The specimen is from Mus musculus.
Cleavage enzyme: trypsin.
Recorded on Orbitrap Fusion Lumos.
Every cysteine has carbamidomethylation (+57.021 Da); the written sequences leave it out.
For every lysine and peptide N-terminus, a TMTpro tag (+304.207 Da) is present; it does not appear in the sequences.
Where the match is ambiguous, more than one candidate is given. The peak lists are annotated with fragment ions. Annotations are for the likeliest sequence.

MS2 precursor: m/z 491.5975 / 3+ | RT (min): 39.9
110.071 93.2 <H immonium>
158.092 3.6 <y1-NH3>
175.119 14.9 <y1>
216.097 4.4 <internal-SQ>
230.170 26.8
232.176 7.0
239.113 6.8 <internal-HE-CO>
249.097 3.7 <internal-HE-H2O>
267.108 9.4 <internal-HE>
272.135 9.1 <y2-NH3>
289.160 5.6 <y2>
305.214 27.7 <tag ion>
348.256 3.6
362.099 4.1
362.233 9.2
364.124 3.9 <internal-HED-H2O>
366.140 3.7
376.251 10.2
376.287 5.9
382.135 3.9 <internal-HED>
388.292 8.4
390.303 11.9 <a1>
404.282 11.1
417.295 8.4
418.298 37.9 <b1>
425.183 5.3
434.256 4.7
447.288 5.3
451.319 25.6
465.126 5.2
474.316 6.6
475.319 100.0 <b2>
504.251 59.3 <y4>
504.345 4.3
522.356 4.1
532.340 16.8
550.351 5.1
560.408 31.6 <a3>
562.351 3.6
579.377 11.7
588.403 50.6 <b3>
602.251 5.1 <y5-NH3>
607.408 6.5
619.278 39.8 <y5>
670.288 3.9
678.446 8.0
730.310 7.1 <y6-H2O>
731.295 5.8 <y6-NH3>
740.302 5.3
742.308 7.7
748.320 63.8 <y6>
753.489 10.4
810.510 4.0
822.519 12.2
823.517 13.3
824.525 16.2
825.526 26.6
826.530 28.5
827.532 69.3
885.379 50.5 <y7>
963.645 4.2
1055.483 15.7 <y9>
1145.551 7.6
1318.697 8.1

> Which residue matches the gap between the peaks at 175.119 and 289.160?
With a residue mass of 114.043, asparagine (N) matches the gap of 114.041.

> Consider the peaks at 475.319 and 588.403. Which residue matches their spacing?
The step is 113.084; leucine or isoleucine (L/I) has residue mass 113.084 and matches it.

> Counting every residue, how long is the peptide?
The peptide has 10 residues.

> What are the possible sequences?
LGIHEDSQNR, high, 99%

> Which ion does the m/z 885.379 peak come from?
m/z 885.379 represents y7, namely the last 7 residues (HEDSQNR), charge 1+.